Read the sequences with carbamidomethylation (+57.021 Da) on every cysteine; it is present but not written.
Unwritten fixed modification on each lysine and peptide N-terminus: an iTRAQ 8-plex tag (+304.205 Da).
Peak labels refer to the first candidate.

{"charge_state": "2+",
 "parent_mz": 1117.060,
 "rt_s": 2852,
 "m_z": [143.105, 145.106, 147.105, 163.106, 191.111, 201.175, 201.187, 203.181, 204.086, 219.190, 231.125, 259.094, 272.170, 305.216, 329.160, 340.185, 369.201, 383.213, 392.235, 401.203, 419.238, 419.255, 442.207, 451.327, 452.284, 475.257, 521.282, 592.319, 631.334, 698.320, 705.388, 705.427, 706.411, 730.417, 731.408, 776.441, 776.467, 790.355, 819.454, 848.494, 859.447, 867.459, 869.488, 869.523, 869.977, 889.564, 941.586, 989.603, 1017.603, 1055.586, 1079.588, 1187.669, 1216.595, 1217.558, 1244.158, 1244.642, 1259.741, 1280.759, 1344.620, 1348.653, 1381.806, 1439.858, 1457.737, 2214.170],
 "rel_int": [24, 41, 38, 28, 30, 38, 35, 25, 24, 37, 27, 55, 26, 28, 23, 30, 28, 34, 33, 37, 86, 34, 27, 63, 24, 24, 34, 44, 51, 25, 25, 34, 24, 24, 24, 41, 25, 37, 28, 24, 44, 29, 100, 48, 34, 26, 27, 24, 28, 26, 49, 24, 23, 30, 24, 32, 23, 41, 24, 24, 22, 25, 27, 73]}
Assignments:
m/z 272.17: y2
m/z 419.24: y3
m/z 859.45: y7
m/z 1216.60: y10
m/z 1344.62: y11
m/z 1457.74: y12
m/z 392.24: b1
m/z 521.28: b2
m/z 592.32: b3
m/z 776.44: b5
m/z 1017.60: b7
Peptide matches:
1) SEALALQLEDEVPDFPR (99%)
Mods: only the fixed ones
Chemical formula: C92[13C]7H157N24[15N]O33
Share of listed intensity explained: 19%
Bond coverage: 9 of 16
Observed mass: 2232.105 Da
Residues the ladder does not order: L4-A5, L8-D10, E11-D14, P16-R17

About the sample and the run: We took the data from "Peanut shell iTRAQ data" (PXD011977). Source organism: Arachis hypogaea. Experimental condition: run type: fraction series; material: shell; extract: high-pH reversed-phase peptide fraction; itraq channels: mixed treatment conditions. Digestion enzyme: trypsin. Measurements were performed with TripleTOF 5600 as the instrument.